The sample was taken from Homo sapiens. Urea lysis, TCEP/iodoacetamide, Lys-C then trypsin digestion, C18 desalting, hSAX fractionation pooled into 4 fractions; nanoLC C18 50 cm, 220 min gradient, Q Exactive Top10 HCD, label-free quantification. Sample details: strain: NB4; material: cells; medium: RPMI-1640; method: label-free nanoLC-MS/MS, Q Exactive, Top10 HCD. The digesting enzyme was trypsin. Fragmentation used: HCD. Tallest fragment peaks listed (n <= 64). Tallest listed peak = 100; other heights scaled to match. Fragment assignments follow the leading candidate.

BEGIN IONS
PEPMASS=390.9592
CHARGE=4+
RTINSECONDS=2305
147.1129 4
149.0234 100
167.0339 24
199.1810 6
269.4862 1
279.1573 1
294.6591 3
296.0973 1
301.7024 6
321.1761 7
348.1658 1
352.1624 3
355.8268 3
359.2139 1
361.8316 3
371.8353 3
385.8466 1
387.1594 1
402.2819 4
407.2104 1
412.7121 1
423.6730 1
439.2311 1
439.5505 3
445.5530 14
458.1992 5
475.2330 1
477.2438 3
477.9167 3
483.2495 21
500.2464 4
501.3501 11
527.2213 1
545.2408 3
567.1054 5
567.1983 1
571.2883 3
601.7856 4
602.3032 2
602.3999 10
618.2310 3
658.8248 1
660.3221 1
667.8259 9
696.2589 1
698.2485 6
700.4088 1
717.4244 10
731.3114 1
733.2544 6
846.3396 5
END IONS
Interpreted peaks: 147.1129 y1 +K | 402.2819 y3 +RV | 501.3501 y4 +V | 602.3999 y5 +T | 301.7024 y5++ | 717.4244 y6 +D | 359.2139 y6++ | 439.2311 y7++ +C[+57.0215] | 407.2104 y10+++ +RDA | 667.8259 y11++ +D | 445.5530 y11+++ | 483.2495 y12+++ +L | 658.8248 y11-H2O++ | 199.1810 a2 | 387.1594 int DRD | 458.1992 int DRDA | 500.2464 int LDRD
First choice: LLDRDAC[+57.0215]DTVRVK (near certain)
PTMs: carbamidomethylation on C7
Molecular formula: C64H113N21O22S
Monoisotopic mass: 1559.8090 Da
From protein: Hsp70-binding protein 1 (HSPBP1, Q9NZL4)
Position in protein: 195-207
Species: Homo sapiens
Measured neutral mass: 1559.808 Da
Order not shown by the fragments: R4-A6, R11-V12